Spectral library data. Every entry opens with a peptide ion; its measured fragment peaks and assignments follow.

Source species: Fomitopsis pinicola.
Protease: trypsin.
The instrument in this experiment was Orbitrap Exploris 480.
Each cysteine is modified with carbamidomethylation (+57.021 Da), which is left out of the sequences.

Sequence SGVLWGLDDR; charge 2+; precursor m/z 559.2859
120.081,"480";
129.103,"298";
136.076,"222";
147.112,"91";
157.133,"88";
159.091,"138" imm. W;
173.128,"111";
174.475,"76";
175.119,"205" y1;
178.052,"70";
185.166,"66";
199.179,"345";
226.527,"114";
226.557,"999";
227.176,"150";
233.163,"329";
234.586,"72";
244.128,"311" b3;
248.021,"67";
261.159,"235";
286.396,"63";
290.145,"122" y2;
506.271,"85";
573.337,"96";
575.275,"342" y5;
577.304,"92";
644.376,"84";
745.419,"250";
761.353,"378" y6;
858.502,"335";
874.442,"224" y7;
889.391,"133";
890.411,"119"
Confidence: very strong, 99%

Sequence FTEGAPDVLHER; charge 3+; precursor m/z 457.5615
120.081,"999" imm. F;
129.102,"147";
130.086,"57";
131.956,"45";
136.076,"48";
150.361,"43";
166.397,"46";
175.119,"154" y1;
176.107,"298";
186.091,"66";
187.072,"107" EG internal;
189.607,"48";
191.120,"52";
199.181,"79";
203.102,"60";
203.498,"48";
213.087,"195" PD internal;
221.129,"215" a2;
226.551,"732";
249.126,"77" b2;
273.001,"47";
288.120,"92" TEG internal;
312.156,"86" PDV internal;
433.229,"553" y7++;
441.221,"175" y3;
554.305,"188" y4;
628.383,"50";
647.296,"68";
653.378,"218" y5;
760.376,"59";
768.404,"187" y6;
769.395,"53";
865.447,"382" y7;
993.511,"76" y9
Confidence: very strong, 99%